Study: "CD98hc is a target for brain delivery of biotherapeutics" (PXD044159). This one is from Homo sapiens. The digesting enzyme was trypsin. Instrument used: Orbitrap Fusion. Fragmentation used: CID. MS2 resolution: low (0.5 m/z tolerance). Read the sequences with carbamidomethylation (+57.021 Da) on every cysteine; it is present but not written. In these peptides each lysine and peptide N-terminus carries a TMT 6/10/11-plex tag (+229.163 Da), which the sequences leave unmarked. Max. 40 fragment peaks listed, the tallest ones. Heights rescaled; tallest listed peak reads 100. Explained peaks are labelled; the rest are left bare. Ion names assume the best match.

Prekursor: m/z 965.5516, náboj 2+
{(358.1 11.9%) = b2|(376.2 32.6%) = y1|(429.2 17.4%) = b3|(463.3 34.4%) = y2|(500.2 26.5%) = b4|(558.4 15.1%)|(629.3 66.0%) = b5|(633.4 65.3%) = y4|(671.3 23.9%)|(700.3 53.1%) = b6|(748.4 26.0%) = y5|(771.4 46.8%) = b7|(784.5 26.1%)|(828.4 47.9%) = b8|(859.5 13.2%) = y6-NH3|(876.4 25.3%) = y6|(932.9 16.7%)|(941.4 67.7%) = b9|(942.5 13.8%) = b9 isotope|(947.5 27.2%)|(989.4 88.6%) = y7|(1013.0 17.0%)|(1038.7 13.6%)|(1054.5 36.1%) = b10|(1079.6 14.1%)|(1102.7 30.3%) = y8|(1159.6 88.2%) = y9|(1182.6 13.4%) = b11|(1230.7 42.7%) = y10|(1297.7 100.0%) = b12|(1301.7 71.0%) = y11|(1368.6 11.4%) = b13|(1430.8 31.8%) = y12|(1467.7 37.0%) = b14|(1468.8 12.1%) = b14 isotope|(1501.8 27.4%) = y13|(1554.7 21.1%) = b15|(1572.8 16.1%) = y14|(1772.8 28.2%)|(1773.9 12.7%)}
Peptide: GAAAEAAGILQDAVSK
Conf.: 99%
Mods: only the fixed ones | Chemical formula: C78[13C]8H146N20[15N]2O27 | Calculated mass: 1929.0937 Da | Share of listed intensity explained: 86% | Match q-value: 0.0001 | Source protein: Huntingtin-interacting protein 1-related protein (HIP1R, O75146) | Position in protein: 626-641 | Organism: Homo sapiens | Residues the ladder does not order: G1-A2